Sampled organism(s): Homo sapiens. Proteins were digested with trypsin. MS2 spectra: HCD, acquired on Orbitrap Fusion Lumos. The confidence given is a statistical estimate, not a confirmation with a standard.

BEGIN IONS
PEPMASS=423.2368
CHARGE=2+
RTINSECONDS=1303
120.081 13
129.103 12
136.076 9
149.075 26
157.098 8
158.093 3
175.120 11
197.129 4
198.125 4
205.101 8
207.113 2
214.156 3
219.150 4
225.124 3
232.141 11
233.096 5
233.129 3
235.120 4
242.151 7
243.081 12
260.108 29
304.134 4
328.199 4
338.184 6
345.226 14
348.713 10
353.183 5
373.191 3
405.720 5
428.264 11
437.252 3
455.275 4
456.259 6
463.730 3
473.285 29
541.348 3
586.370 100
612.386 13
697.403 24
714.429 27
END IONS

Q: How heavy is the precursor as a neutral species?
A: Neutral mass: 844.459 Da; formula: (m/z − 1.00728) × 2.

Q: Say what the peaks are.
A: 175.12 is y1 +R | 232.14 is y2 +G | 345.23 is y3 +L | 473.29 is y4 +Q | 586.37 is y5 +L | 714.43 is y6 +Q | 260.11 is b2 +MQ | 373.19 is b3 +L | 158.09 is y1-NH3 | 328.20 is y3-NH3 | 455.28 is y4-H2O | 456.26 is y4-NH3 | 697.40 is y6-NH3 | 243.08 is b2-NH3 | 214.16 is QL-CO internal | 242.15 is QL internal

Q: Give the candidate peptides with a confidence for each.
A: MQLQLGR, confident, 99%

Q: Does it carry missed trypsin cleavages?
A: The peptide contains none.